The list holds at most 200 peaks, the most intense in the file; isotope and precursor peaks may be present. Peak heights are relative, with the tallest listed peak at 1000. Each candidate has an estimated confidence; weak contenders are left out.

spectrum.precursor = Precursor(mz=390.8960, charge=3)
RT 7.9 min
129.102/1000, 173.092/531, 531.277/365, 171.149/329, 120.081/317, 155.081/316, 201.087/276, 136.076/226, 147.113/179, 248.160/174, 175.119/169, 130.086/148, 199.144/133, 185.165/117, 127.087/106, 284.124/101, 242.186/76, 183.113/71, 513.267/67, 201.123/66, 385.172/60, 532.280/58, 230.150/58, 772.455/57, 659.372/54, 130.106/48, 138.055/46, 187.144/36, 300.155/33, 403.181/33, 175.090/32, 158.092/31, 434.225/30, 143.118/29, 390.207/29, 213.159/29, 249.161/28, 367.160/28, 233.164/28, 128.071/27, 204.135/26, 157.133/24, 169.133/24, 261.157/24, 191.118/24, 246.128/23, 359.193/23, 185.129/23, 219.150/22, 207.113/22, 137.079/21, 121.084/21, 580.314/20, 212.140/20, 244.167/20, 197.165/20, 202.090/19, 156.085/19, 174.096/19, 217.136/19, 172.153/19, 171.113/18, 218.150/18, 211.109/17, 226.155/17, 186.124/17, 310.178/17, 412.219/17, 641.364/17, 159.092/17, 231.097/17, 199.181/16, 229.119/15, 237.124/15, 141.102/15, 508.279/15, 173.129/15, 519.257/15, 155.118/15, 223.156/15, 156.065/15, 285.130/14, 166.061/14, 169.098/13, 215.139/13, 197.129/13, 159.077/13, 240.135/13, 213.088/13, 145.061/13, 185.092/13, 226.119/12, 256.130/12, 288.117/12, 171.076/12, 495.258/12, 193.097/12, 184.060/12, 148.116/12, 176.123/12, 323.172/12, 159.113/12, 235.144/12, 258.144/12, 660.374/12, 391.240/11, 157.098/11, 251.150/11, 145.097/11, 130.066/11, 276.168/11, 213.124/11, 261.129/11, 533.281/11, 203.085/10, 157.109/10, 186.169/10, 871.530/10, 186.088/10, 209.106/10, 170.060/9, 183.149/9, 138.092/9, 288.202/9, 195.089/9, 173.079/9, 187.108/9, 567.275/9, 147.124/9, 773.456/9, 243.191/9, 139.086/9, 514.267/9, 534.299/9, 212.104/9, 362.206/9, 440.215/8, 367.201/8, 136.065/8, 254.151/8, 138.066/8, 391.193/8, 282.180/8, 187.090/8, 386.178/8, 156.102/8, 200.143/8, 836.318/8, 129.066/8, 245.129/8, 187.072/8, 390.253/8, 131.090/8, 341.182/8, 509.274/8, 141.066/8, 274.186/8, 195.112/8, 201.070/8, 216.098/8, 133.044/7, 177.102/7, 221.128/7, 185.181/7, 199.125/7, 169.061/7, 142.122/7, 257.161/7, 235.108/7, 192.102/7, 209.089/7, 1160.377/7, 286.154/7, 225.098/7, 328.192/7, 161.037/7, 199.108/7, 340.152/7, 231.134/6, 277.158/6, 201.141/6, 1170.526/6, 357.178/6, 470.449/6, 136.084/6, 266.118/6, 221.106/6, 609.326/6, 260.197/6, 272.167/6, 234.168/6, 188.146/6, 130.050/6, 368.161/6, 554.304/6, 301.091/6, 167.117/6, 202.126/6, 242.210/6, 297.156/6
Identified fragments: y1-18 (129.102); y1-17 (130.086); y1-17+i (131.090); y1 (147.113); y1+i (148.116); a2 (173.092); a2+i (174.096); b2 (201.087); b2+i (202.090); y2-18 (230.150); y2-17 (231.134); y2 (248.160); y2+i (249.161); int(PGE) (284.124); int(PGE)+i (285.130); int(GET) (288.117); b3 (300.155); y3-18 (359.193); int(PGET) (385.172); int(PGET)+i (386.178); int(KPGE) (412.219); y4 (434.225); y5-18 (513.267); y5-18+i (514.267); y5 (531.277); y5+i (532.280); y5+2i (533.281); y6-18 (641.364); y6 (659.372); y6+i (660.374); y7 (772.455); y7+i (773.456); y8 (871.530)
Best candidate: AEVVLKPGETK
Reliability: 0.99
Mods: none
Explained intensity: 46%
Backbone bonds with an ion: 8 of 10
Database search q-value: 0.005

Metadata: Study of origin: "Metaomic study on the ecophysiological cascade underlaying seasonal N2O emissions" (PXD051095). Protease for the digest: trypsin. Instrument: Q Exactive Plus, HCD.